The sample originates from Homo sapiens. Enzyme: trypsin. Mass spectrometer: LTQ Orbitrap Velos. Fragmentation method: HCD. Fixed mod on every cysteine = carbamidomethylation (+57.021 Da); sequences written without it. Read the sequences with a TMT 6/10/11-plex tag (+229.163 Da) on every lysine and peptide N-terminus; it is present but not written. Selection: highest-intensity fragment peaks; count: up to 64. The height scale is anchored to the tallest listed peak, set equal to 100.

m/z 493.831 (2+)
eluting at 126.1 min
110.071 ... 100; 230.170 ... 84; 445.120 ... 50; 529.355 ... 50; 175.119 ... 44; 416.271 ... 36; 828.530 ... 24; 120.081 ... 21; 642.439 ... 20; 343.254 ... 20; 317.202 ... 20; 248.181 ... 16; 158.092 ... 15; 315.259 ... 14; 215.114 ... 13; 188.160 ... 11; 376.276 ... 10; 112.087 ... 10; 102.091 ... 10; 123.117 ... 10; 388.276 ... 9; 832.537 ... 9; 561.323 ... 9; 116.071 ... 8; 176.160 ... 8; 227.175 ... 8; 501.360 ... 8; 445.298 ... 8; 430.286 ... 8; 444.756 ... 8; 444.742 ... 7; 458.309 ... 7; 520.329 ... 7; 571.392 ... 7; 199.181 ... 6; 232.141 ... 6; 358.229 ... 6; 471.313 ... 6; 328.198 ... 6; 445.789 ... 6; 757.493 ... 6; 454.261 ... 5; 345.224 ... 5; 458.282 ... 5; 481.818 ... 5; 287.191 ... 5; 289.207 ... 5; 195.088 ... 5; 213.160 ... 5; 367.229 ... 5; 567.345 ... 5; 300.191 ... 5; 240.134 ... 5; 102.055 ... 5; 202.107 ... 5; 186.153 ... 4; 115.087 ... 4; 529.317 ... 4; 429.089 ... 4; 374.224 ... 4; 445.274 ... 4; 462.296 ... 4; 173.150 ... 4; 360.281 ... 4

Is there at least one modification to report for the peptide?
No, none.

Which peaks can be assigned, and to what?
{"112.087": "Imm-R-NH3", "158.092": "y1-NH3", "175.119": "y1", "215.114": "y2-NH3", "230.170": "cleaved tag", "232.141": "y2", "289.207": "a1", "317.202": "b1", "328.198": "y3-NH3", "345.224": "y3", "388.276": "a2", "416.271": "b2", "458.309": "y4", "501.360": "a3", "529.355": "b3", "571.392": "y5", "642.439": "b4"}

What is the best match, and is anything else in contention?
1. SVILLGR [confident]

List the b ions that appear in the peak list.
b1, b2, b3 and b4.